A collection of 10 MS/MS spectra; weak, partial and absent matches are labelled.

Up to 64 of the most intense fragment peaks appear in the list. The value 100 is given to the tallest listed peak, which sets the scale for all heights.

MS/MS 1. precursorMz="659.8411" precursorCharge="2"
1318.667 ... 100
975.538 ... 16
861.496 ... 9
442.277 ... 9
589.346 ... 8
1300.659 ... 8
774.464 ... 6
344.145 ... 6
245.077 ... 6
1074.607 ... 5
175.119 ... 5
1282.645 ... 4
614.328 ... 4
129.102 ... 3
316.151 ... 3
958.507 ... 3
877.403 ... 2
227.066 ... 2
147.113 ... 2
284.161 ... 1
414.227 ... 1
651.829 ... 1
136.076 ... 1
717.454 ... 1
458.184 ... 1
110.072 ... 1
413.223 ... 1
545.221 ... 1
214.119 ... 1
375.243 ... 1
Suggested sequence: (fo)-SEVNSGKFPAVR
ID confidence: medium
Other possibilities: S(fo)EVNSGKFPAVR (very low)
What each peak is, taking the likeliest candidate: y1 = 175.119, b2-H2O = 227.066, b2 = 245.077, a3 = 316.151, b3 = 344.145, y4 = 442.277, b4 = 458.184, b5 = 545.221, y5 = 589.346, y7 = 774.464, y8 = 861.496, b8 = 877.403, y9-NH3 = 958.507, y9 = 975.538, y10 = 1074.607, parent = 1318.667

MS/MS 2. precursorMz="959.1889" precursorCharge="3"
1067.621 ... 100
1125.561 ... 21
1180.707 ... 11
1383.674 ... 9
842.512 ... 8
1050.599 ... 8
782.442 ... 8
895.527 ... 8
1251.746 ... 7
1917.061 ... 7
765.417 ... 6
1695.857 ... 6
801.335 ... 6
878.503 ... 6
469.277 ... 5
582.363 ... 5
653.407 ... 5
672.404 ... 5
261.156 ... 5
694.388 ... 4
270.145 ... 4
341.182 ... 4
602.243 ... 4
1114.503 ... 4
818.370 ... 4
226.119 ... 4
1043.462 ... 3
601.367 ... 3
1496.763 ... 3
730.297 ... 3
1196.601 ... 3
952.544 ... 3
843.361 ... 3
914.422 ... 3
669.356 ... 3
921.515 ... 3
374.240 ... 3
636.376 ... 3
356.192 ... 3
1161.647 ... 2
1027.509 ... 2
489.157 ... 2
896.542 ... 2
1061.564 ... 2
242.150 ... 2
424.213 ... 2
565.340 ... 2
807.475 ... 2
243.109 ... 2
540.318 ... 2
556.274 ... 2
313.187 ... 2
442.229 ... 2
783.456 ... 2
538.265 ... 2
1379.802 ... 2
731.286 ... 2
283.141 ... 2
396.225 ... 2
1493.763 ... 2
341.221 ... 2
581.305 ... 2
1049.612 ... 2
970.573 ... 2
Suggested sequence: LLNQLAEIGNSS(fo)DLQALPQGLANLLNK
ID confidence: low
Other possibilities: LLNQLAEIGNS(fo)SDLQALPQGLANLLNK (low)
What each peak is, taking the likeliest candidate: int(PQ) = 226.119, int(QL) = 242.150, int(NQ) = 243.109, y2 = 261.156, int(PQG) = 283.141, int(QLA) = 313.187, b3 = 341.221, int(LNQ) = 356.192, y3 = 374.240, int(LPQG) = 396.225, int(QLAE) = 442.229, b4 = 469.277, b5-NH3 = 565.340, int(PQGLAN) = 581.305, b5 = 582.363, y5 = 601.367, b6-NH3 = 636.376, b6 = 653.407, y6 = 672.404, b7-NH3 = 765.417, b7 = 782.442, y8 = 842.512, b8-NH3 = 878.503, b8 = 895.527, b9 = 952.544, y9 = 970.573, y10-NH3 = 1050.599, y10 = 1067.621, y11 = 1180.707, y12 = 1251.746, y13 = 1379.802, b13 = 1383.674, b14 = 1496.763, b16 = 1695.857

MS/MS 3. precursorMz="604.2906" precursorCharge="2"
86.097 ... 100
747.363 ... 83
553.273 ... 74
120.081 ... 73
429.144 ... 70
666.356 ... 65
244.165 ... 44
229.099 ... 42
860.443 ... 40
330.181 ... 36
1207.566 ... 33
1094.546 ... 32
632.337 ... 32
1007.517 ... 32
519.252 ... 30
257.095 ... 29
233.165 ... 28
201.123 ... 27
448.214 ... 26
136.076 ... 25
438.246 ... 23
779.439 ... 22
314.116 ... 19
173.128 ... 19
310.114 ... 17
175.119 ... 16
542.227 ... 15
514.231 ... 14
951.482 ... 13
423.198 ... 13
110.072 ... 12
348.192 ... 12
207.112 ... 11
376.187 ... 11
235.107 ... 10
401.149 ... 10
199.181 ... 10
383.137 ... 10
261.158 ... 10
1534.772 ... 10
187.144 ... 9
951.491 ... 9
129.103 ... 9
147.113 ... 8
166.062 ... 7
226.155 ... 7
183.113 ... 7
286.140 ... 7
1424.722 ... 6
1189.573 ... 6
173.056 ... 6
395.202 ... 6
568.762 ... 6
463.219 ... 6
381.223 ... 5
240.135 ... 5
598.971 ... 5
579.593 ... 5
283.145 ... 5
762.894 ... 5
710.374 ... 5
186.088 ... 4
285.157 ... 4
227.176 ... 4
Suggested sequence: C(pyrocam)IGDLIDGHPK
ID confidence: medium
What each peak is: Imm-L/I = 86.097, Imm-H = 110.072, y1-H2O = 129.103, y1 = 147.113, y2-H2O = 226.155, a2 = 229.099, y2 = 244.165, b2 = 257.095, int(IGD) = 286.140, int(DGH) = 310.114, b3 = 314.116, y3 = 381.223, a4 = 401.149, int(IDGH) = 423.198, b4 = 429.144, y4 = 438.246, a5 = 514.231, b5 = 542.227, y5 = 553.273, y6 = 666.356, y7 = 779.439, y9 = 951.491

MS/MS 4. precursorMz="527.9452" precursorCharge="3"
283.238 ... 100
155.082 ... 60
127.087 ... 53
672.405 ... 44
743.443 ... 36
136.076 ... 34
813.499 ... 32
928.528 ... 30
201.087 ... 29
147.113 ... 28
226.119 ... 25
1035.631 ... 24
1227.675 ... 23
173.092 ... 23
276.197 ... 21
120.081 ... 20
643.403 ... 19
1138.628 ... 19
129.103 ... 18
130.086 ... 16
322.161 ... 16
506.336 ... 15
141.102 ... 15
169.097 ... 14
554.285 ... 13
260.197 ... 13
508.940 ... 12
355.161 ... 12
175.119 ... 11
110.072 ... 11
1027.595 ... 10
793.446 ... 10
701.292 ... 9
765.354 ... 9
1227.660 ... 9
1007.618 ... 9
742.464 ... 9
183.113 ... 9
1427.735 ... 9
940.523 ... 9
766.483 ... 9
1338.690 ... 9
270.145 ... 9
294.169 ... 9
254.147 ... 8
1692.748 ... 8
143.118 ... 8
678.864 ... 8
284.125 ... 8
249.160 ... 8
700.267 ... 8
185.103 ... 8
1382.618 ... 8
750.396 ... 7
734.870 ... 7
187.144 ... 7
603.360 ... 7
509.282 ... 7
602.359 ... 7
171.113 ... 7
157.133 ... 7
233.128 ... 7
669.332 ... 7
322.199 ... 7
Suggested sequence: GPAEAT(fo)VDAVHFVLK
ID confidence: fairly high
Molecular formula: C72H112N18O22
Cleavages seen: 12 of 14
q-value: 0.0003
What each peak is: Imm-H = 110.072, Imm-F = 120.081, a2 = 127.087, y1-H2O = 129.103, y1-NH3 = 130.086, int(PA-CO) = 141.102, int(AV-CO) = 143.118, y1 = 147.113, b2 = 155.082, int(PA) = 169.097, int(AV) = 171.113, int(AE-CO) = 173.092, int(AE) = 201.087, b3 = 226.119, y2 = 260.197, y5 2+ = 322.199, b4 = 355.161, y4 = 506.336, y14 3+ = 508.940, y5 = 643.403, y12 2+ = 678.864, y6 = 742.464, y7 = 813.499, y8 = 928.528, y9 = 1027.595, y10-H2O = 1138.628, y11 = 1227.675, y12-H2O = 1338.690

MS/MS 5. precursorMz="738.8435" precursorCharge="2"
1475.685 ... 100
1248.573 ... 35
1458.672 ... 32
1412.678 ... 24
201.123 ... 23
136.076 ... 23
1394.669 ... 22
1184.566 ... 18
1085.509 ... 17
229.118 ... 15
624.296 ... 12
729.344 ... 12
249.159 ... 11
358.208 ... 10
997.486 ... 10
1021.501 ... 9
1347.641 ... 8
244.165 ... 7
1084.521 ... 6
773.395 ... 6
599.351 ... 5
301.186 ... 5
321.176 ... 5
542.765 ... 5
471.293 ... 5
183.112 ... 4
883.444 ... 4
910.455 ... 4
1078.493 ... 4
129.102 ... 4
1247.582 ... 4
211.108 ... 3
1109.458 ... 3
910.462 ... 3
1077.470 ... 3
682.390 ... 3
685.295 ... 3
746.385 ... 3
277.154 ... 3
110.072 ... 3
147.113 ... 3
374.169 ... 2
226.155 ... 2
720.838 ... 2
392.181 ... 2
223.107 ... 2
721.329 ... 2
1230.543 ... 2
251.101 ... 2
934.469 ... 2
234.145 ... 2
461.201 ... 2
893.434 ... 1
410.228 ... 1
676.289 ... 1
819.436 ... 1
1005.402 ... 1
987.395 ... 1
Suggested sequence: EVYSS(fo)HM(ox)QLGGPK
ID confidence: medium
Other possibilities: EVYS(fo)SHM(ox)QLGGPK (very low)
What each peak is, taking the likeliest candidate: Imm-H = 110.072, y1-H2O = 129.102, Imm-Y = 136.076, y1 = 147.113, a2 = 201.123, b2-H2O = 211.108, y2-H2O = 226.155, b2 = 229.118, y2 = 244.165, y3 = 301.186, y4 = 358.208, b3-H2O = 374.169, b3 = 392.181, b4-H2O = 461.201, y5 = 471.293, y6 = 599.351, y7-CH4SO = 682.390, y7 = 746.385, y8 = 883.444, y9-CH4SO = 934.469, y10-CH4SO = 1021.501, y10 = 1085.509, y11-CH4SO = 1184.566, y11 = 1248.573, y12 = 1347.641

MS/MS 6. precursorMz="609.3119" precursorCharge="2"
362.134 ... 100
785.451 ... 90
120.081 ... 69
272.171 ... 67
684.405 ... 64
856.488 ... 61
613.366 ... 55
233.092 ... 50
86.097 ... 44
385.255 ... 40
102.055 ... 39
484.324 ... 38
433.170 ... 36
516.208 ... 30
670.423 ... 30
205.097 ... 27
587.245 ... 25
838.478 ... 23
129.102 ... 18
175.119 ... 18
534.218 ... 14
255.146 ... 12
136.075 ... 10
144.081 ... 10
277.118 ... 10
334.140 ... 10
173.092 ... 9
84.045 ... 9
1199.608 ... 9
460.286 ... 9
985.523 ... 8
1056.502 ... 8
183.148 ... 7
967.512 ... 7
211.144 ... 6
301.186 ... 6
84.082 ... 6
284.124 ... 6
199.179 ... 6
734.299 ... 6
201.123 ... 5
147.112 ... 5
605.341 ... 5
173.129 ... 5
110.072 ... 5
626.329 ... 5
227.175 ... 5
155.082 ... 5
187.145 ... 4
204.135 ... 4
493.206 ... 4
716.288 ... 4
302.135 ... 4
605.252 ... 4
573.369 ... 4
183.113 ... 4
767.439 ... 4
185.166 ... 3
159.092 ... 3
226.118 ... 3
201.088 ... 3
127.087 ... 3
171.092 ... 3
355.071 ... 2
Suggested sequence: (fo)-GFEATAEVLPR
ID confidence: fairly high
Molecular formula: C54H84N14O18
Cleavages seen: 9 of 10
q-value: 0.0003
What each peak is: Imm-E-H2O = 84.045, Imm-L/I = 86.097, Imm-E = 102.055, Imm-F = 120.081, int(AT-H2O) = 155.082, int(AT) = 173.092, y1 = 175.119, int(LP-CO) = 183.148, int(EA) = 201.088, a2 = 205.097, int(LP) = 211.144, b2 = 233.092, y2-NH3 = 255.146, y2 = 272.171, int(FE) = 277.118, int(EAT-H2O) = 284.124, int(EAT) = 302.135, a3 = 334.140, b3 = 362.134, y3 = 385.255, b4 = 433.170, y4 = 484.324, b5-H2O = 516.208, b5 = 534.218, b6-H2O = 587.245, b6 = 605.252, y5 = 613.366, y6 = 684.405, b7-H2O = 716.288, b7 = 734.299, y7-H2O = 767.439, y7 = 785.451, y8-H2O = 838.478, y8 = 856.488, y9-H2O = 967.512, y9 = 985.523

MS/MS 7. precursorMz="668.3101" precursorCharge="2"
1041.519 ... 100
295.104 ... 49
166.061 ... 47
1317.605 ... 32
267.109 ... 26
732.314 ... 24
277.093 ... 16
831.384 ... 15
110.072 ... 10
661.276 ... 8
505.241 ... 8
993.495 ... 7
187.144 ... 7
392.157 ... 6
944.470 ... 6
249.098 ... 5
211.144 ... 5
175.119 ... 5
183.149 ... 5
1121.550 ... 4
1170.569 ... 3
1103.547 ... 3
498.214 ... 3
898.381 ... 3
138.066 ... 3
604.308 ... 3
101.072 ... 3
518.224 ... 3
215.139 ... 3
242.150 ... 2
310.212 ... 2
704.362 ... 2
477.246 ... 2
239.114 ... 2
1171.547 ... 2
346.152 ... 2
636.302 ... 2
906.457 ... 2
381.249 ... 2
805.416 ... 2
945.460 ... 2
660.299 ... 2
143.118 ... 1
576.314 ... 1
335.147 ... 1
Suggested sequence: (fo)-HEPLVAYYC(cam)R
ID confidence: fairly high
Molecular formula: C60H86N16O17S
Cleavages seen: 9 of 9
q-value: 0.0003
What each peak is: Imm-H = 110.072, a1 = 138.066, b1 = 166.061, y1 = 175.119, int(PL-CO) = 183.149, int(PL) = 211.144, a2 = 267.109, b2-H2O = 277.093, b2 = 295.104, int(PLV) = 310.212, y2 = 335.147, int(PLVA) = 381.249, b3 = 392.157, a4 = 477.246, y3 = 498.214, b4 = 505.241, a5 = 576.314, b5 = 604.308, y4 = 661.276, y5 = 732.314, y6 = 831.384, y7 = 944.470, y8 = 1041.519, y9 = 1170.569

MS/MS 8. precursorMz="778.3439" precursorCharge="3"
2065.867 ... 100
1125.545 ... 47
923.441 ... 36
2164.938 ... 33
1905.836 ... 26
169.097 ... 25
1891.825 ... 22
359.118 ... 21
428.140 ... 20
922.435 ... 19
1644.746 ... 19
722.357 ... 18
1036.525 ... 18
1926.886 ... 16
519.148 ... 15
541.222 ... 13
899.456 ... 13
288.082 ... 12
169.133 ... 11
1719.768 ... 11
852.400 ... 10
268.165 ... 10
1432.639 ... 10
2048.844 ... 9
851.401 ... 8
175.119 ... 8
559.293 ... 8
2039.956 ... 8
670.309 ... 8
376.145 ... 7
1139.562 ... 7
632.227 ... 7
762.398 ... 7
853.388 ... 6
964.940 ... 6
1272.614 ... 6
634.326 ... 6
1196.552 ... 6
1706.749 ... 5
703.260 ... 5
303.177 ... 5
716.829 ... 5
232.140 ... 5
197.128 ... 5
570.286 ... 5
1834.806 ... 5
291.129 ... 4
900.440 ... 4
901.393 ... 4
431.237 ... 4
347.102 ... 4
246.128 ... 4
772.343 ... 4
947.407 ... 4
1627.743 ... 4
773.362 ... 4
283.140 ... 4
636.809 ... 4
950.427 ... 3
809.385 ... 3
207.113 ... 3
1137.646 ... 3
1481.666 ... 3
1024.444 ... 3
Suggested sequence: APVC(pam)GEC(cam)IC(cam)FPEHQTC(cam)VVR
ID confidence: fairly high
Molecular formula: C97H153N29O30S4
Cleavages seen: 13 of 18
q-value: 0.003
What each peak is: b2 = 169.097, int(PV-CO) = 169.133, y1 = 175.119, int(PV) = 197.128, b3 = 268.165, int(GEC(cam)) = 347.102, y5 = 634.326, y10 2+ = 636.809, y11 2+ = 716.829, y6 = 762.398, parent-H2O 3+ = 772.343, y12 2+ = 773.362, y13 2+ = 853.388, y7 = 899.456, b8 = 901.393, y16-H2O 2+ = 1024.444, y9 = 1125.545, y10 = 1272.614, y11 = 1432.639, y14 = 1834.806, y15 = 1891.825, y16-NH3 = 2048.844, y16 = 2065.867, y17 = 2164.938

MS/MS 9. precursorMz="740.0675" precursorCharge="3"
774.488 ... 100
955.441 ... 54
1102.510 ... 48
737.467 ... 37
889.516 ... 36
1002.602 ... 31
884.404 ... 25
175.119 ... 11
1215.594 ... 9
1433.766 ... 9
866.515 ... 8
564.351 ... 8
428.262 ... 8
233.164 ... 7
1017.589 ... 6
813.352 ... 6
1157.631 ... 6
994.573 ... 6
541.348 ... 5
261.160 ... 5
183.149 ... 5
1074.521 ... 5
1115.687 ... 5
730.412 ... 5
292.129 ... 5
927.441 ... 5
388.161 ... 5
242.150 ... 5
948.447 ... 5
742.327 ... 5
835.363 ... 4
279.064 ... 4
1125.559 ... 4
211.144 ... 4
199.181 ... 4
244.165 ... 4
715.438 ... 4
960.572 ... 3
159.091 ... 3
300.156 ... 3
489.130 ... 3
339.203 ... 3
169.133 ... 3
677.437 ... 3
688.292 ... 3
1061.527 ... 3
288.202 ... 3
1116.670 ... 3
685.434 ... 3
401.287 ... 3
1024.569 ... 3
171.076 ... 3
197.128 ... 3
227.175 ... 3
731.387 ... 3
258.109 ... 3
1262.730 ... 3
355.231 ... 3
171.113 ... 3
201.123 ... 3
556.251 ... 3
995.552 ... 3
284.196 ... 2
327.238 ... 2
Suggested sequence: SYHPAWAAAFILDPLYLIR at M+1
ID confidence: high
Molecular formula: C109H157N25O25
Cleavages seen: 14 of 18
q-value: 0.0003
What each peak is: Imm-W = 159.091, y1 = 175.119, int(PL-CO) = 183.149, int(IL-CO) = 199.181, int(PL) = 211.144, int(IL) = 227.175, int(FI-CO) = 233.164, int(FI) = 261.160, y2 = 288.202, b3 = 388.161, y3 = 401.287, b5 = 556.251, y4 = 564.351, y5 = 677.437, b6 = 742.327, y6 = 774.488, b8 = 884.404, y7 = 889.516, a9 = 927.441, b9 = 955.441, y8 = 1002.602, a10 = 1074.521, b10 = 1102.510, y9 = 1115.687, b11 = 1215.594

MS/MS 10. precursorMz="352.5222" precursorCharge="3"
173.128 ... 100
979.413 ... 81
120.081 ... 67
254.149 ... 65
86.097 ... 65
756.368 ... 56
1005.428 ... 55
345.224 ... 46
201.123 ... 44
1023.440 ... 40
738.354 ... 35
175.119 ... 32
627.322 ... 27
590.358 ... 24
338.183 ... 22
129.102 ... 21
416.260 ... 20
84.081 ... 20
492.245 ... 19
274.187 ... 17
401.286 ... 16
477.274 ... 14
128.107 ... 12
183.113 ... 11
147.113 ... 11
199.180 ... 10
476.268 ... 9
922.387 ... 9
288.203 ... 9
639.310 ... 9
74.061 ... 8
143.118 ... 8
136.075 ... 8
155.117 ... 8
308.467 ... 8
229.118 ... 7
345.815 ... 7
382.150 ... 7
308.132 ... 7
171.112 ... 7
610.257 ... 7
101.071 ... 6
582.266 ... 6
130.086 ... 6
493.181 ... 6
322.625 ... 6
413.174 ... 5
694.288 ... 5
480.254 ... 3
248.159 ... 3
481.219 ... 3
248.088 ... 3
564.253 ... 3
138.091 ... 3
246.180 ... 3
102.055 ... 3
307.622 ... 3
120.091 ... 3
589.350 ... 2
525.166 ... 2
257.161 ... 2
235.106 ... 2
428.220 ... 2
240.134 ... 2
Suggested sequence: VTVEFD(-h2o)HVK
ID confidence: fairly high
Molecular formula: C49H74N12O14
Cleavages seen: 6 of 8
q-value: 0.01
What each peak is: y1 2+ = 74.061, Imm-K-NH3 = 84.081, Imm-E = 102.055, Imm-F = 120.081, y1-H2O = 129.102, y1-NH3 = 130.086, y1 = 147.113, a2 = 173.128, b2-H2O = 183.113, b2 = 201.123, y2 = 246.180, int(FD(-h2o)H) = 382.150, y7 2+ = 428.220, y4 = 480.254, int(FD(-h2o)HV) = 481.219, y5 = 627.322, y6-H2O = 738.354, y6 = 756.368

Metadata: Sample species: Arabidopsis thaliana. The peptides result from digestion with trypsin. Recorded on Q Exactive HF. Charge deconvolution was applied to those fragments whose charge was readable.